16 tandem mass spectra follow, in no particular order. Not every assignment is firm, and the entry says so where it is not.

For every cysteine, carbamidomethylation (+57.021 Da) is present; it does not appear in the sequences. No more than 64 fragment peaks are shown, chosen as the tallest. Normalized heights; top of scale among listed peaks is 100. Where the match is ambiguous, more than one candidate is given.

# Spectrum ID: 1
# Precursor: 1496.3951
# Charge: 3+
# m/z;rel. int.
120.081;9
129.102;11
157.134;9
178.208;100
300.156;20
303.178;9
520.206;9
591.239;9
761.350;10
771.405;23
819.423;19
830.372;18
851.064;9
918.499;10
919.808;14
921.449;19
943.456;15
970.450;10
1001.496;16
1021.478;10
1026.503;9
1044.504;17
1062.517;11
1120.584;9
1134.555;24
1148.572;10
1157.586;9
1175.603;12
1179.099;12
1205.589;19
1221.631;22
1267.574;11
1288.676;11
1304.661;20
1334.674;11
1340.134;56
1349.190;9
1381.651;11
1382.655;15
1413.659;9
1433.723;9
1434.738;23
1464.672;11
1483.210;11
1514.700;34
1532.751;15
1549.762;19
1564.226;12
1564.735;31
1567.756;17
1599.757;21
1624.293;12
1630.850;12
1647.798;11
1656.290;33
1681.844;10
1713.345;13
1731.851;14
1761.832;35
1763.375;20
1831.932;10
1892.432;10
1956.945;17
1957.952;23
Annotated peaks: none made
Candidate: not identified

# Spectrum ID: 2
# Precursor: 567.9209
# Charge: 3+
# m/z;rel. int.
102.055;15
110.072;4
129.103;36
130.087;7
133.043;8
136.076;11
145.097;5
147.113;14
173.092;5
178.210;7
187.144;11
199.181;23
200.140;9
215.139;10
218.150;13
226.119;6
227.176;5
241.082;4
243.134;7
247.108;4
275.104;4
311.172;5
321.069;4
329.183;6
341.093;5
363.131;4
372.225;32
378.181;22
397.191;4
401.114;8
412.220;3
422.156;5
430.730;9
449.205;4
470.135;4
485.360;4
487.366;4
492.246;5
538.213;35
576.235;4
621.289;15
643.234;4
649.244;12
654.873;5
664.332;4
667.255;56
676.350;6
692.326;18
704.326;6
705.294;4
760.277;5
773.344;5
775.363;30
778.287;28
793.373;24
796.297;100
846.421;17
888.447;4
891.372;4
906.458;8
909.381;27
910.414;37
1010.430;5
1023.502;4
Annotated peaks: 147.11 [y1] | 218.15 [y2] | 378.18 [y3] | 538.21 [y4] | 667.26 [y5] | 796.30 [y6] | 909.38 [y7] | 1010.43 [y8] | 200.14 [b2] | 329.18 [b3] | 492.25 [b4] | 621.29 [b5] | 692.33 [b6] | 793.37 [b7] | 397.19 [b7++] | 906.46 [b8] | 129.10 [y1-H2O] | 130.09 [y1-NH3] | 649.24 [y5-H2O] | 778.29 [y6-H2O] | 891.37 [y7-H2O] | 311.17 [b3-H2O] | 775.36 [b7-H2O] | 888.45 [b8-H2O] | 664.33 [a6] | 145.10 [int(AT-CO)] | 173.09 [int(AT)] | 187.14 [int(TL-CO)] | 215.14 [int(TL)] | 243.13 [int(LE)] | 321.07 [int(CC)] | 422.16 [int(EYE)] | 102.06 [imm. E] | 133.04 [imm. C(cam)] | 136.08 [imm. Y]
Candidate: AKEYEATLEECCAK 0.99
PTMs: only the fixed ones

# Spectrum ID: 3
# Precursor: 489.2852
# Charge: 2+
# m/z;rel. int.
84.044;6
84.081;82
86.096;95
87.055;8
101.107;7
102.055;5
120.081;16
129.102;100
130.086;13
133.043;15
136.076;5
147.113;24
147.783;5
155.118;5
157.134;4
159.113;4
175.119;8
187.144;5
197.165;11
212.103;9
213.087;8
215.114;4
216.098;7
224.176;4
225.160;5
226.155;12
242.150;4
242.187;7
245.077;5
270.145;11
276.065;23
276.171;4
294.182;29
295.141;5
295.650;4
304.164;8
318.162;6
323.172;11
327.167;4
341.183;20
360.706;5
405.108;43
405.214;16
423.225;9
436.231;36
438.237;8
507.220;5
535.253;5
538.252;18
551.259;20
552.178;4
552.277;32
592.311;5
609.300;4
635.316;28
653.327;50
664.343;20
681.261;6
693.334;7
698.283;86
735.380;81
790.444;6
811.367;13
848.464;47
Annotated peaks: 175.12 [y1] | 436.23 [y4] | 551.26 [y5] | 664.34 [y6] | 735.38 [y7] | 848.46 [y8] | 242.19 [b2] | 215.11 [y2-NH3] | 224.18 [b2-H2O] | 225.16 [b2-NH3] | 101.11 [a1] | 84.08 [imm. K-NH3] | 86.10 [imm. L/I] | 120.08 [imm. F]
Candidate: KLAIN[Deamidated]GFGR picked at isotope +1 0.99
PTMs: deamidation on N5

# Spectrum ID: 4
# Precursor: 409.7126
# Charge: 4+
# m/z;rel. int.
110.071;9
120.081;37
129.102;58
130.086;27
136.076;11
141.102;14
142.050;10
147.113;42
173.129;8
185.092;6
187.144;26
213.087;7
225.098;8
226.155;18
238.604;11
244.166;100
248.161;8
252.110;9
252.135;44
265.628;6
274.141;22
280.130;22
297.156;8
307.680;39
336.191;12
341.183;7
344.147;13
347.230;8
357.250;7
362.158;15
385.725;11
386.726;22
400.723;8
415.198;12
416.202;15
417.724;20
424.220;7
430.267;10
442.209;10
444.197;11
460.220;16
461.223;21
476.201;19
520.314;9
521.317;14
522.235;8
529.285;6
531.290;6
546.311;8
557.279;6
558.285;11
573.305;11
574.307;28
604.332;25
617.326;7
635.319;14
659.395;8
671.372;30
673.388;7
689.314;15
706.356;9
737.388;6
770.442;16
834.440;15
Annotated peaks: 147.11 [y1] | 347.23 [y3] | 737.39 [y6] | 834.44 [y7] | 417.72 [y7++] | 531.29 [y10++] | 225.10 [b2] | 362.16 [b3] | 476.20 [b4] | 238.60 [b4++] | 689.31 [b7] | 129.10 [y1-H2O] | 130.09 [y1-NH3] | 430.27 [y4-CH4SO] | 673.39 [y6-CH4SO] | 770.44 [y7-CH4SO] | 385.73 [y7-CH4SO++] | 344.15 [b3-H2O] | 341.18 [int(PDK)] | 110.07 [imm. H]
Candidate: SHHNVGGLPDKM[Oxidation]SLK 0.99
PTMs: oxidation on M12

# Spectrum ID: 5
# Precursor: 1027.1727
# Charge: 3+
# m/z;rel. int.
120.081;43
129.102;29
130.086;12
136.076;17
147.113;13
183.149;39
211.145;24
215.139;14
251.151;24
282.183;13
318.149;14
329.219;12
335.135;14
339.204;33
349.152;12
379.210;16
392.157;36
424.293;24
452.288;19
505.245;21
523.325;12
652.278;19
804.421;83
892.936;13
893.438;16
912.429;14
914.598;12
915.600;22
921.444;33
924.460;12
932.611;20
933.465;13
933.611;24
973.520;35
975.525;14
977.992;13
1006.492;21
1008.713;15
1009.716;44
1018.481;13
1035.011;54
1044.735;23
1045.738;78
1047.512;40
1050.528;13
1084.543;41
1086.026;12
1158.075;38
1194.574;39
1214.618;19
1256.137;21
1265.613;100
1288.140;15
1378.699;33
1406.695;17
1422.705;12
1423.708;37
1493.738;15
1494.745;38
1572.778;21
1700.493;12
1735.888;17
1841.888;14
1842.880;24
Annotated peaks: 804.42 [y8] | 933.47 [y9] | 1047.51 [y10] | 1194.57 [y11] | 1265.61 [y12] | 1378.70 [y13] | 1572.78 [y15] | 892.94 [y17++] | 1841.89 [y18] | 921.44 [y18++] | 977.99 [y19++] | 1006.49 [y20++] | 1035.01 [y21++] | 1084.54 [y22++] | 1158.08 [y23++] | 1214.62 [y24++] | 1288.14 [y25++] | 912.43 [y18-H2O++] | 1256.14 [y25-CH4SO++] | 215.14 [int(LT)] | 251.15 [int(HI)] | 318.15 [int(GIM[Oxidation])] | 379.21 [int(GHIA)] | 120.08 [imm. F] | 893.44 [y17++ M+1] | 1842.88 [y18 M+1]
Candidate: [Acetyl]-SFGGIM[Oxidation]LFVGGIGPDGHIAFNEPGSSLTSR picked at isotope +1 0.99
PTMs: acetylation on the N-terminus and oxidation on M6

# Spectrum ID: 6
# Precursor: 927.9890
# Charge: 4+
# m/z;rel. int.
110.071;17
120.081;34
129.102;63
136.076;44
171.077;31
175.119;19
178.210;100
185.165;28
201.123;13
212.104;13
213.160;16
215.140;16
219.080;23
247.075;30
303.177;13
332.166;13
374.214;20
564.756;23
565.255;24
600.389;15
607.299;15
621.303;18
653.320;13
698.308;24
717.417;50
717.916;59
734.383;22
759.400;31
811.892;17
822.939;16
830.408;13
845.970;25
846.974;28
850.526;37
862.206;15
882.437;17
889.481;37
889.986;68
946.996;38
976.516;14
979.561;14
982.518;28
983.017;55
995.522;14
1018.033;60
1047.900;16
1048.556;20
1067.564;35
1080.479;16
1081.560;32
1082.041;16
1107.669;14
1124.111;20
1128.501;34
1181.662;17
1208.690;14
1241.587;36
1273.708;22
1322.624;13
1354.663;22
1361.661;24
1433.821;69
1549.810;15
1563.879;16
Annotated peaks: none made
Candidate: no confident match

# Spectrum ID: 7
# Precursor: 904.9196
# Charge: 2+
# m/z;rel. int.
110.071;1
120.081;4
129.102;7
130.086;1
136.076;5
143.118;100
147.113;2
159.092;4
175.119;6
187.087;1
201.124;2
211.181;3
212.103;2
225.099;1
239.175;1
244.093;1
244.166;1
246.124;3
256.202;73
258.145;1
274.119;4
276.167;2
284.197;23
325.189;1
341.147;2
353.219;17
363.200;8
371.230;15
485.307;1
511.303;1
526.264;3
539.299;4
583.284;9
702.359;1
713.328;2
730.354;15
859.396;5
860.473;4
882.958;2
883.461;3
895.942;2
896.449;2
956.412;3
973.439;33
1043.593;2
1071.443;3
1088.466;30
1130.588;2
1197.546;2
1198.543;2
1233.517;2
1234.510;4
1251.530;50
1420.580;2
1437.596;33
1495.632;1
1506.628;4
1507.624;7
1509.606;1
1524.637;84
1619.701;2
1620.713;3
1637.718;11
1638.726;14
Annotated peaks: 175.12 [y1] | 276.17 [y2] | 363.20 [y3] | 526.26 [y4] | 583.28 [y5] | 730.35 [y6] | 859.40 [y7] | 973.44 [y8] | 1088.47 [y9] | 1251.53 [y10] | 713.33 [y6-NH3] | 956.41 [y8-NH3] | 1071.44 [y9-NH3] | 1233.52 [y10-H2O] | 1234.51 [y10-NH3] | 120.08 [imm. F] | 136.08 [imm. Y] | 159.09 [imm. W]
Candidate: [Acetyl]-ILSW[Oxidation]YDNEFGYSTR 0.90
PTMs: acetylation on the N-terminus and oxidation on W4

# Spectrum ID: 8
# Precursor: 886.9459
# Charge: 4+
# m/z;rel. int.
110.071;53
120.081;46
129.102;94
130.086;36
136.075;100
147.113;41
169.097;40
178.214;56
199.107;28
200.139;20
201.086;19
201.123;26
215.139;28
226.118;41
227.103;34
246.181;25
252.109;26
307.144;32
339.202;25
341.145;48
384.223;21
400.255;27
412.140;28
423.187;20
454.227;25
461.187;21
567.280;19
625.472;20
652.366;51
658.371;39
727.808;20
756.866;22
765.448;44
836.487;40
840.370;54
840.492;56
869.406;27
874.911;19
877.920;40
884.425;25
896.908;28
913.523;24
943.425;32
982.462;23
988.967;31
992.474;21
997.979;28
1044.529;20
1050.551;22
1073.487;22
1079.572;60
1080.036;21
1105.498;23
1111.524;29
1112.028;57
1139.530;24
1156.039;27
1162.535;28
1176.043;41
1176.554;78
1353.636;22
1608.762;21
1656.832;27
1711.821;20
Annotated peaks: none made
Candidate: unidentified

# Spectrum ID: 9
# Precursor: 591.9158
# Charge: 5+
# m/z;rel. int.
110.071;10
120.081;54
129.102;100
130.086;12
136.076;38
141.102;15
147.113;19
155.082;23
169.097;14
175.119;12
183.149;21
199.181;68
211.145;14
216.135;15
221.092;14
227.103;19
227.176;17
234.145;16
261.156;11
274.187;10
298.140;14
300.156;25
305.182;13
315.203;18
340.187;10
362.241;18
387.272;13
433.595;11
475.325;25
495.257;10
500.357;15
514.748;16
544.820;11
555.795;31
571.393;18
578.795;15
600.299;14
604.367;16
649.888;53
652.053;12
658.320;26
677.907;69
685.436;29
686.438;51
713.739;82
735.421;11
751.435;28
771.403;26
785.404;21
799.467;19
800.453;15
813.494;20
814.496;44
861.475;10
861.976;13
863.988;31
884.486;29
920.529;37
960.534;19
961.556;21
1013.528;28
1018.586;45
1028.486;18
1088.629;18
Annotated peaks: none made
Candidate: none found

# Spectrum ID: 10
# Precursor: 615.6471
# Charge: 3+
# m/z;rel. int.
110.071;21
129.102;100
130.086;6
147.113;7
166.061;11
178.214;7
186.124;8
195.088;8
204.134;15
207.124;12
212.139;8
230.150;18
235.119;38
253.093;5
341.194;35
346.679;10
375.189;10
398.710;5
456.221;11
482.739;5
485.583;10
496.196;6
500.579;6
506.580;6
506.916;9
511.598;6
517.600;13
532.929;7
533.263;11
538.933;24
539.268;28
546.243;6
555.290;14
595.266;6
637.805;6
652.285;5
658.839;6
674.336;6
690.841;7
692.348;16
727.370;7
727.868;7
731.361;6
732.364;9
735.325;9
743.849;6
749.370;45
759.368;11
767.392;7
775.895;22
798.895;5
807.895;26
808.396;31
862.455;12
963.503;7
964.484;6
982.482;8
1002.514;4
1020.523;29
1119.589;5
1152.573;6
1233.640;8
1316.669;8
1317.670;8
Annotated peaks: 147.11 [y1] | 204.13 [y2] | 341.19 [y3] | 456.22 [y4] | 555.29 [y5] | 692.35 [y6] | 346.68 [y6++] | 749.37 [y7] | 375.19 [y7++] | 862.46 [y8] | 963.50 [y9] | 1020.52 [y10] | 1119.59 [y11] | 1233.64 [y12] | 690.84 [y13++] | 759.37 [y14++] | 506.58 [y14+++] | 807.90 [y15++] | 538.93 [y15+++] | 230.15 [b2] | 982.48 [b9] | 129.10 [y1-H2O] | 130.09 [y1-NH3] | 186.12 [y2-H2O] | 674.34 [y6-H2O] | 731.36 [y7-H2O] | 1002.51 [y10-H2O] | 1316.67 [y13-CH4SO] | 658.84 [y13-CH4SO++] | 727.37 [y14-CH4SO++] | 775.90 [y15-CH4SO++] | 798.90 [y15-H2O++] | 212.14 [b2-H2O] | 482.74 [b9-H2O++] | 195.09 [int(GH)] | 207.12 [int(PH-CO)] | 235.12 [int(PH)] | 253.09 [int(DH)] | 496.20 [int(PHM[Oxidation]N)] | 595.27 [int(PHM[Oxidation]NV)] | 652.29 [int(PHM[Oxidation]NVG)] | 110.07 [imm. H] | 506.92 [y14+++ M+1] | 539.27 [y15+++ M+1] | 727.87 [y14-CH4SO++ M+1] | 732.36 [y7-H2O M+1] | 808.40 [y15++ M+1] | 1317.67 [y13-CH4SO M+1]
Candidate: TKPHM[Oxidation]NVGTIGHVDHGK picked at isotope +1 0.99
PTMs: oxidation on M5

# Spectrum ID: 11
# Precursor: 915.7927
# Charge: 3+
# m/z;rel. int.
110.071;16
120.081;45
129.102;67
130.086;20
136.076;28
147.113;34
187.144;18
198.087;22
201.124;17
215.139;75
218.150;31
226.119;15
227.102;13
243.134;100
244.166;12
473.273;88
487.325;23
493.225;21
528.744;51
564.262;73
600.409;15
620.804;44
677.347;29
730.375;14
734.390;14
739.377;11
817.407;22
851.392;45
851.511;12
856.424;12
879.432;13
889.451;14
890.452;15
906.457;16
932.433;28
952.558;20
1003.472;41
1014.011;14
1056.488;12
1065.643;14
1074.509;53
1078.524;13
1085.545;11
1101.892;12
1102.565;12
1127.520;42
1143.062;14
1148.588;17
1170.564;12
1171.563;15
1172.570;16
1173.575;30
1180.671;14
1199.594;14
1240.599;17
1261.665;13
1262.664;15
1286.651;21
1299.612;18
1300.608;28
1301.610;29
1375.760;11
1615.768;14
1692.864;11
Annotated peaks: none made
Candidate: unidentified

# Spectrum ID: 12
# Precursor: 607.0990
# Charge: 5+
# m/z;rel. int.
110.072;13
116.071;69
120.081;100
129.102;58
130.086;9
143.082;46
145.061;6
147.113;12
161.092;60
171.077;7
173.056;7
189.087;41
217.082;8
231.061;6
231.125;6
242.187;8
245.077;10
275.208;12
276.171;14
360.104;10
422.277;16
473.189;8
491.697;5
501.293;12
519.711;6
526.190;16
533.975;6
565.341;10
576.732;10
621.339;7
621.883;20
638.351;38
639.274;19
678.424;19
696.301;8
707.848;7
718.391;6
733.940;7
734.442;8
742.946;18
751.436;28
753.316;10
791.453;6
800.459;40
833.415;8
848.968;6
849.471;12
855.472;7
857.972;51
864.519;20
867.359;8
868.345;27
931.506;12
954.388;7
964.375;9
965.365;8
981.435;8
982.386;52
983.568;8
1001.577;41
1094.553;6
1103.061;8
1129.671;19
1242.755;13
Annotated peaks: 147.11 [y1] | 275.21 [y2] | 422.28 [y3] | 638.35 [y5] | 751.44 [y6] | 864.52 [y7] | 1001.58 [y8] | 501.29 [y8++] | 1129.67 [y9] | 565.34 [y9++] | 1242.76 [y10] | 621.88 [y10++] | 678.42 [y11++] | 742.95 [y12++] | 800.46 [y13++] | 533.98 [y13+++] | 857.97 [y14++] | 931.51 [y15++] | 621.34 [y15+++] | 1103.06 [y19++] | 189.09 [b2] | 129.10 [y1-H2O] | 130.09 [y1-NH3] | 983.57 [y8-H2O] | 733.94 [y12-H2O++] | 791.45 [y13-H2O++] | 848.97 [y14-H2O++] | 1094.55 [y19-NH3++] | 171.08 [b2-H2O] | 519.71 [b11-H2O++] | 576.73 [b12-H2O++] | 161.09 [a2] | 145.06 [int(N[Deamidated]G-CO)] | 173.06 [int(N[Deamidated]G)] | 217.08 [int(TN[Deamidated])] | 231.06 [int(DD)] | 242.19 [int(IK)] | 245.08 [int(DE)] | 276.17 [int(FK)] | 360.10 [int(DDE)] | 473.19 [int(DDEI)] | 110.07 [imm. H] | 120.08 [imm. F] | 734.44 [y12-H2O++ M+1] | 849.47 [y14-H2O++ M+1]
Candidate: STN[Deamidated]GDTHLGGDNFDDEIIKHLISEFKK 0.90; alternatively STNGDTHLGGDN[Deamidated]FDDEIIKHLISEFKK 0.05
PTMs: deamidation on N3

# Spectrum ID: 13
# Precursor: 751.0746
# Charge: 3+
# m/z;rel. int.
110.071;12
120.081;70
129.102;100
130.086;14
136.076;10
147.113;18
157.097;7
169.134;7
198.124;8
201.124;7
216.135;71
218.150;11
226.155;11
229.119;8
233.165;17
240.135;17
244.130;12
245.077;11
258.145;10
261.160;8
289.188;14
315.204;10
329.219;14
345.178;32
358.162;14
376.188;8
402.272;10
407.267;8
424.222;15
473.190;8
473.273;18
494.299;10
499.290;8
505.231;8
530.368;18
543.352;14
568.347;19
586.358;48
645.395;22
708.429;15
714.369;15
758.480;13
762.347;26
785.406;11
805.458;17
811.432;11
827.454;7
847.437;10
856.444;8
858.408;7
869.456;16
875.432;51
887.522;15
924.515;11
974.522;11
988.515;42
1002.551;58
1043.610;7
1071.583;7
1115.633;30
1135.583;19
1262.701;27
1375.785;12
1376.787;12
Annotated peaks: 147.11 [y1] | 218.15 [y2] | 289.19 [y3] | 402.27 [y4] | 530.37 [y5] | 645.40 [y6] | 758.48 [y7] | 887.52 [y8] | 1002.55 [y9] | 1115.63 [y10] | 1262.70 [y11] | 1375.79 [y12] | 216.14 [b2] | 315.20 [b3] | 762.35 [b7] | 875.43 [b8] | 988.52 [b9] | 1135.58 [b10] | 129.10 [y1-H2O] | 130.09 [y1-NH3] | 201.12 [y2-NH3] | 198.12 [b2-H2O] | 811.43 [b8-CH4SO] | 858.41 [b8-NH3] | 924.52 [b9-CH4SO] | 1071.58 [b10-CH4SO] | 847.44 [a8] | 229.12 [int(VE)] | 233.17 [int(IF-CO)] | 244.13 [int(DK)] | 245.08 [int(DE)] | 261.16 [int(IF)] | 358.16 [int(IDE)] | 376.19 [int(FID)] | 473.19 [int(DEID)] | 505.23 [int(FIDE)] | 120.08 [imm. F] | 1376.79 [y12 M+1]
Candidate: SKVENM[Oxidation]GIIFIDEIDKIAAK picked at isotope +1 0.99
PTMs: oxidation on M6

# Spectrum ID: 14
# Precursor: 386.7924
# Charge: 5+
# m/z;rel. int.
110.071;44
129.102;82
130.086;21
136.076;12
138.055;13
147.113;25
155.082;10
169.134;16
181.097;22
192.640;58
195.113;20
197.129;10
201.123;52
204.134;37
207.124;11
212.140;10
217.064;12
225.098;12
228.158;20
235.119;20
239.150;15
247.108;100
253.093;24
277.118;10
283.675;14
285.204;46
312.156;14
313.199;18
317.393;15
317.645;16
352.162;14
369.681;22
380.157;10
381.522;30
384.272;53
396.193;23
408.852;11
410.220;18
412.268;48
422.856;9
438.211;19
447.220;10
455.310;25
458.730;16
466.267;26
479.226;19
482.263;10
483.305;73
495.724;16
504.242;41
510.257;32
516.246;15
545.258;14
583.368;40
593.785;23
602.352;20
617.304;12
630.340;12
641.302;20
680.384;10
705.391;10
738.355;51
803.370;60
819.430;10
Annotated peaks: 147.11 [y1] | 204.13 [y2] | 447.22 [y5] | 504.24 [y6] | 641.30 [y7] | 738.36 [y8] | 369.68 [y8++] | 438.21 [y9++] | 495.72 [y10++] | 545.26 [y11++] | 593.79 [y12++] | 396.19 [y12+++] | 313.20 [b3] | 412.27 [b4] | 483.31 [b5] | 630.34 [b6] | 129.10 [y1-H2O] | 130.09 [y1-NH3] | 239.15 [b2-NH3] | 680.38 [b7-CH4SO] | 285.20 [a3] | 384.27 [a4] | 455.31 [a5] | 602.35 [a6] | 312.16 [int(PVD)] | 352.16 [int(VDH)] | 110.07 [imm. H]
Candidate: VRGVAM[Oxidation]NPVDHPHGGGEGK 0.99
PTMs: oxidation on M6

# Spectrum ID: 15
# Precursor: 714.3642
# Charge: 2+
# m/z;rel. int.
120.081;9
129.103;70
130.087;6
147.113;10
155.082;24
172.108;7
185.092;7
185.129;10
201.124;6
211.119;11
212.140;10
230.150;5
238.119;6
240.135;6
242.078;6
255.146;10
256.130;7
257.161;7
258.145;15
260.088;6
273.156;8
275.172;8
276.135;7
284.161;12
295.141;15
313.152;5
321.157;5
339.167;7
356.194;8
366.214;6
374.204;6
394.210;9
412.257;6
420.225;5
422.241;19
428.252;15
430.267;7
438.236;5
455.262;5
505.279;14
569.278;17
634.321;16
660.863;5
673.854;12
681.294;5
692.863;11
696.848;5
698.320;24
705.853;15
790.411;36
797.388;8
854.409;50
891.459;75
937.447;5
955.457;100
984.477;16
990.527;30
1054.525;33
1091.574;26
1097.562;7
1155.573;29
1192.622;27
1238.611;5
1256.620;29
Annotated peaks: none made
Candidate: unknown

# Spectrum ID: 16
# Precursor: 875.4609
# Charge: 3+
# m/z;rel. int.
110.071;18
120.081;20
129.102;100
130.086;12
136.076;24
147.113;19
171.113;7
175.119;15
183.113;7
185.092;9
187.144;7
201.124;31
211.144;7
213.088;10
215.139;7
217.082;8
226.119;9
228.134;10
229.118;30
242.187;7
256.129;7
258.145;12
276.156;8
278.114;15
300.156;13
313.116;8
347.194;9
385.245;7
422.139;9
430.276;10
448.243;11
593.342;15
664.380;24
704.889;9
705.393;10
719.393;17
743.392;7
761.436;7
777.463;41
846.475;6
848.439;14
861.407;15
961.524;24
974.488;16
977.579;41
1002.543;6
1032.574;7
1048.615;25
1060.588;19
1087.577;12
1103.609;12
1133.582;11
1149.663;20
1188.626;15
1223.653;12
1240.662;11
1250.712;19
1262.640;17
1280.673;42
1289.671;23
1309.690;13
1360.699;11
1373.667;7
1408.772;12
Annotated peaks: none made
Candidate: no reliable match

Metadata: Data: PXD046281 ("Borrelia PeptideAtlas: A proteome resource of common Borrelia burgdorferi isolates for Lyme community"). Species of origin: Borreliella burgdorferi. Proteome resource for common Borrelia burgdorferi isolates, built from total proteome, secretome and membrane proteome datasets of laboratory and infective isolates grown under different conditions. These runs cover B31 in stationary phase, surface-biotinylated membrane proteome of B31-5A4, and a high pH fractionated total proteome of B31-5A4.